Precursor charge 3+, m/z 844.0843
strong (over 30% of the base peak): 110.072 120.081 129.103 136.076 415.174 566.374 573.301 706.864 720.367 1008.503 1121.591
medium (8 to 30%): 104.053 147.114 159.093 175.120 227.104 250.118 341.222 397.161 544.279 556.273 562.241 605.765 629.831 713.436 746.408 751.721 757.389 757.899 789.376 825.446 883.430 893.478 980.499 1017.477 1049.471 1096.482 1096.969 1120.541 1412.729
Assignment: NYHFNLIDTPGHIDFTIEVER
Confidence in the match: confident, 99%
Other candidates: nothing close
Bonds covered: 12 of 20; From protein: Elongation factor G, mitochondrial (MEF1, P25039); Measured neutral mass: 2529.231 Da; Order not shown by the fragments: N1-Y2, N5-L6, I7-D8, P10-G11, T16-E20
Annotated peaks: 175.120 is y1+; 746.408 is y6+; 893.478 is y7+; 1008.503 is y8+; 1121.591 is y9+; 629.831 is y10++; 1412.729 is y12+; 706.864 is y12++; 757.389 is y13++; 751.721 is y19+++; 415.174 is b3+; 562.241 is b4+; 789.376 is b6+; 1017.477 is b8+; 397.161 is b3-H2O+; 250.118 is a2+; 341.222 is int NLI; 110.072 is imm H; 120.081 is imm F; 136.076 is imm Y

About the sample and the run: organism=Saccharomyces cerevisiae. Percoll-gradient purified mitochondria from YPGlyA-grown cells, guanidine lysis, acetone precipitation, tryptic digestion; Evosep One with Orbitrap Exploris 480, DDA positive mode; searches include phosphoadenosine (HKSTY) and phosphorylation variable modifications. Sample conditions: material: mitochondria; method: Orbitrap Exploris 480, DDA positive mode. Proteolytic enzyme: trypsin.